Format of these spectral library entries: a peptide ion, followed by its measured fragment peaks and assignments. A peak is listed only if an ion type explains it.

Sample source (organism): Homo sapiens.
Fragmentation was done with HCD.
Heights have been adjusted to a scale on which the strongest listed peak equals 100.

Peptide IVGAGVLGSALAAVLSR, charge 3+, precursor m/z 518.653
143.12	13	int. LG-CO
157.13	7	int. AL-CO
171.11	12	int. LG
173.13	13	int. LS-CO
175.12	49	y1
185.13	11	int. AL
185.16	54	a2
201.12	10	int. LS
213.16	18	b2
242.15	11	int. AAV
245.12	12	y2-NH3
262.15	12	y2
285.15	10	int. VGAG
356.23	11	y7-H2O(2+)
370.24	21	a5
375.24	39	y3
398.24	12	b5
469.31	14	a6
474.30	33	y4
497.31	32	b6
545.34	89	y5
616.38	100	y6
729.46	35	y7
736.44	12	b9-H2O
800.50	18	y8
825.48	11	b10
926.54	11	y10-H2O
944.55	40	y10
1057.63	32	y11
How sure: almost certain, 99%

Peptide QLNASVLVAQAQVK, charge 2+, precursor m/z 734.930
129.10	7	y1-H2O
130.09	5	y1-NH3
141.07	5	int. AS-H2O
147.11	11	y1
159.08	10	int. AS
200.10	5	int. AQ
214.16	27	a2
224.14	13	b2-H2O
225.12	14	b2-NH3
228.13	5	int. LN
242.15	28	b2
246.18	9	y2
299.17	5	int. LNA
338.18	10	b3-H2O
339.17	54	b3-NH3
356.19	12	b3
374.24	8	y3
409.22	14	b4-H2O
410.20	45	b4-NH3
427.23	10	b4
445.28	26	y4
496.25	6	b5-H2O
497.24	12	b5-NH3
514.27	4	b5
556.31	6	y5-NH3
573.34	27	y5
595.32	17	b6-H2O
596.31	17	b6-NH3
613.33	7	b6
644.37	78	y6
708.40	11	b7-H2O
709.39	17	b7-NH3
725.92	39	prec-H2O(2+)
743.44	58	y7
807.47	10	b8-H2O
808.46	11	b8-NH3
856.53	100	y8
878.51	4	b9-H2O
955.59	33	y9
1042.63	46	y10
1113.67	19	y11
1227.71	36	y12
How sure: almost certain, 99%